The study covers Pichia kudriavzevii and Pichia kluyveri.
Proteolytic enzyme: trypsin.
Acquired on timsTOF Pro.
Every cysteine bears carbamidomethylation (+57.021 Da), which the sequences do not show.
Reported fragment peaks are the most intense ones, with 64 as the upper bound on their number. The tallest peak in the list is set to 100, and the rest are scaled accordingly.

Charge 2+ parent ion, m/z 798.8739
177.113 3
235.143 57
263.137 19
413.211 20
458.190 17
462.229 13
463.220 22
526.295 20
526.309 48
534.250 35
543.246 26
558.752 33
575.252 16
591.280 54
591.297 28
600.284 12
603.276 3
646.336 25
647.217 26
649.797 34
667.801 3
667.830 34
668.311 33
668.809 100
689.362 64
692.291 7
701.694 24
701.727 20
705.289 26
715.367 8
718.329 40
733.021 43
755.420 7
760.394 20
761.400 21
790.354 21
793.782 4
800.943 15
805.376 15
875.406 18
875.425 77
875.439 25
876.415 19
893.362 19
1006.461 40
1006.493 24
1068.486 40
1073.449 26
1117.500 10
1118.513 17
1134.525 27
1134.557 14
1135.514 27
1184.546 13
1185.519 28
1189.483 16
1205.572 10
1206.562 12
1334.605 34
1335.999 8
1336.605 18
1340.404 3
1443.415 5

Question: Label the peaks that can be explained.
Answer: 413.211 [y3 +HEK] | 526.295 [y4 +L] | 689.362 [y5 +Y] | 760.394 [y6 +A] | 875.425 [y7 +D] | 1006.461 [y8 +M] | 1134.525 [y9 +Q] | 1205.572 [y10 +A] | 603.276 [y10^2] | 1334.605 [y11 +E] | 667.801 [y11^2] | 263.137 [b2 +YV] | 463.220 [b4 +EA] | 591.280 [b5 +Q] | 1184.546 [b10] | 1117.500 [y9-NH3] | 558.752 [y9-H2O^2] | 705.289 [b6-NH3] | 235.143 [a2] | 790.354 [precursor-NH3^2]

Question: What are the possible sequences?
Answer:
* YVEAQMDAYLHEK, probability 99%

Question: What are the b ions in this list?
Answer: b2, b4, b5 and b10.

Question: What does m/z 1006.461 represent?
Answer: Ion y8 is the peak at m/z 1006.461: the last 8 residues (MDAYLHEK), charge 1+.

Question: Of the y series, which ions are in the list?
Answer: y3, y4, y5, y6, y7, y8, y9, y10 and y11.

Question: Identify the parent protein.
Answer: Glucan 1,3-beta-glucosidase (BOH78_1483, A0A1V2LQG4, Pichia kudriavzevii), residues 373 to 385; number of other genes with the same peptide: 2.